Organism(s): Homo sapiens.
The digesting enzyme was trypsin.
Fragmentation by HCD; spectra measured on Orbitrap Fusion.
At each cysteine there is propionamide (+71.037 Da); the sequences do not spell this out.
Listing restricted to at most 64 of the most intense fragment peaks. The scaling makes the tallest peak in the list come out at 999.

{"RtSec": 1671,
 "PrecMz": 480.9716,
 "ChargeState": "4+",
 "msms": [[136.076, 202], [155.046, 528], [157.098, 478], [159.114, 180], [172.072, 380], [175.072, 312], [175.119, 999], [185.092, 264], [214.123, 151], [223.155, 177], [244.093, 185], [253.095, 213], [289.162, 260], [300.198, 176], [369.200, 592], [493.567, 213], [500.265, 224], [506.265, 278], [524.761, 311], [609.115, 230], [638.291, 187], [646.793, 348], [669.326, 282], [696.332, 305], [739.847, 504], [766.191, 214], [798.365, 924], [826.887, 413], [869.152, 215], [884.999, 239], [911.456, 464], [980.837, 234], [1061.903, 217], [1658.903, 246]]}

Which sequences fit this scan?
GNPSSSVEDHIEYHGHR
Confidence in the match: 0.99
Alternative assignments: none close

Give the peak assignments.
136.08 (Imm-Y), 155.05 (b2-NH3), 157.10 (PS-CO internal), 172.07 (b2), 175.07 (SS internal), 175.12 (y1), 185.09 (PS internal), 253.10 (DH internal), 369.20 (y3), 493.57 (y12^3+), 506.27 (y4), 524.76 (y8^2+), 638.29 (y10-NH3^2+), 646.79 (y10^2+), 669.33 (y5), 696.33 (y11^2+), 739.85 (y12^2+), 798.37 (y6), 826.89 (y14^2+), 911.46 (y7)

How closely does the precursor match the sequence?
The expected m/z is 480.9700, making the error +3.2 ppm.

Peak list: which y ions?
y1, y3, y4, y5, y6, y7, y8, y10, y11, y12 and y14.

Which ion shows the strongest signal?
The signal at m/z 175.119 corresponds to y1, namely the last residue (R), charge 1+.